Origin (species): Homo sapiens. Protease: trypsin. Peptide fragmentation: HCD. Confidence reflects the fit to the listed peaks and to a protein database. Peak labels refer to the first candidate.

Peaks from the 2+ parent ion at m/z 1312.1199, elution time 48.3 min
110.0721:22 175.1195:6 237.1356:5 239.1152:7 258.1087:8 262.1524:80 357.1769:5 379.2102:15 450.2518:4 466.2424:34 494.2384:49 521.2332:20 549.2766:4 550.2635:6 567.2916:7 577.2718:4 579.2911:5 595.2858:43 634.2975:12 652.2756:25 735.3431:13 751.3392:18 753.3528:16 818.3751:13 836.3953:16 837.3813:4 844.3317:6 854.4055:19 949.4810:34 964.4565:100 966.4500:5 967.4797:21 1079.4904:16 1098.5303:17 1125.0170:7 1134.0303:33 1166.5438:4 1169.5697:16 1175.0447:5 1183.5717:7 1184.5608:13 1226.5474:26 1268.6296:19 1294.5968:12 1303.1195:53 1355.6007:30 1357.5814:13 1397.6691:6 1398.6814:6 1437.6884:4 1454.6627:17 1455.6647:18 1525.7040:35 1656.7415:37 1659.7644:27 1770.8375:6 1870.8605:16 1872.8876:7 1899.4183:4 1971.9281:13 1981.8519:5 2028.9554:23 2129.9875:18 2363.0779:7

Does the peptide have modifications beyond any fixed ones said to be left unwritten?
No modifications to list.

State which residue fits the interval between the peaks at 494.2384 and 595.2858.
For a gap of 101.0474, the match is threonine (T), with residue mass 101.0477.

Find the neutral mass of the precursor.
Mass (neutral) 2622.225 Da, computed as (m/z − 1.00728) × 2.

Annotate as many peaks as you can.
y1 +R 175.12
y2 +S 262.15
y5 +GSD 521.23
y6 +M 652.28
y7 +V 751.34
y10 +GGV 964.46
y11 +D 1079.49
y12 +F 1226.55
y13 +E 1355.60
y14 +V 1454.66
y15 +A 1525.70
y16 +M 1656.74
y18 +TI 1870.86
y20 +GT 2028.96
y21 +T 2129.99
y22++ +H 1134.03
y23++ +V 1183.57
b3 +AGE 258.11
b4 +V 357.18
b5 +H 494.24
b6 +T 595.29
b8 +GT 753.35
b9 +T 854.41
b10 +I 967.48
b11 +M 1098.53
b12 +A 1169.57
b13 +V 1268.63
b14 +E 1397.67
b16 +FD 1659.76
b19 +GGV 1872.89
b20 +V 1971.93
y22-H2O++ 1125.02
y23-NH3++ 1175.04
b6-H2O 577.27
b7-H2O 634.30
b8-H2O 735.34
b9-H2O 836.40
b10-H2O 949.48
a5 466.24
a6 567.29
prec-H2O++ 1303.12
internal VH 237.14
internal HT 239.12
imm(H) 110.07
b14 iso1 1398.68
y14 iso1 1455.66

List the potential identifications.
  AGEVHTGTTIMAVEFDGGVVMGSDSR (secure, 99%)

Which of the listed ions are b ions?
b3, b4, b5, b6, b8, b9, b10, b11, b12, b13, b14, b16, b19 and b20.